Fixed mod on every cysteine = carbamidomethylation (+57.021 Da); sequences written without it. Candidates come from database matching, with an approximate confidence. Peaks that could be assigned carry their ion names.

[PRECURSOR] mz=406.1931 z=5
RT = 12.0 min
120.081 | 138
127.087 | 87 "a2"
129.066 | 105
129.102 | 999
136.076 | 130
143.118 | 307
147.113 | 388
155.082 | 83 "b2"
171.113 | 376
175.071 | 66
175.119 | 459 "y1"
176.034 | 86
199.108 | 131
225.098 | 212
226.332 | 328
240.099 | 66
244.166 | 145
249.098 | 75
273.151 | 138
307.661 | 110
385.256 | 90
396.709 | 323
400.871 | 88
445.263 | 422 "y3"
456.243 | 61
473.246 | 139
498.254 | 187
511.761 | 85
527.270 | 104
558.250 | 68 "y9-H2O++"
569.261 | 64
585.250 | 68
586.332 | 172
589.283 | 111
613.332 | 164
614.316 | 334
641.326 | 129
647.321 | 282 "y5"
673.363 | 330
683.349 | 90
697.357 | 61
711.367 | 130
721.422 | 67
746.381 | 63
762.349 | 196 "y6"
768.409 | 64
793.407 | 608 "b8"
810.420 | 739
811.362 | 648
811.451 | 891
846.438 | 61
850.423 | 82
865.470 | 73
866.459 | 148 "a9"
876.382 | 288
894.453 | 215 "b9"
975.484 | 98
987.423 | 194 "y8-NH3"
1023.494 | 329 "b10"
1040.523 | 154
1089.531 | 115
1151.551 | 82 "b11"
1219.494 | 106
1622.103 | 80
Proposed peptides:
  GPRPGRGDTEQNDSDNRR (99%)
Modified residues: none; Monoisotopic mass: 2025.9325 Da; Error: -1.7 ppm; Matched intensity: 24%; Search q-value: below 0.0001; From protein: G3BP stress granule assembly factor 2 (G3bp2, A0ABK0L449); Observed mass: 2025.929 Da

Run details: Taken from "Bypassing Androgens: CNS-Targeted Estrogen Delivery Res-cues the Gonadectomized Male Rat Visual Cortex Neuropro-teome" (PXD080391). The sample derives from Rattus norvegicus. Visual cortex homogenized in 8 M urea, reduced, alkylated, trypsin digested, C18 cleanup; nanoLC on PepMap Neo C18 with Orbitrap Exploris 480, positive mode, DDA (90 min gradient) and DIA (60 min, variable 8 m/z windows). Experimental condition: strain: Brown Norway; material: visual cortex. The protease used was trypsin. Note that the instrument was Orbitrap Exploris 480.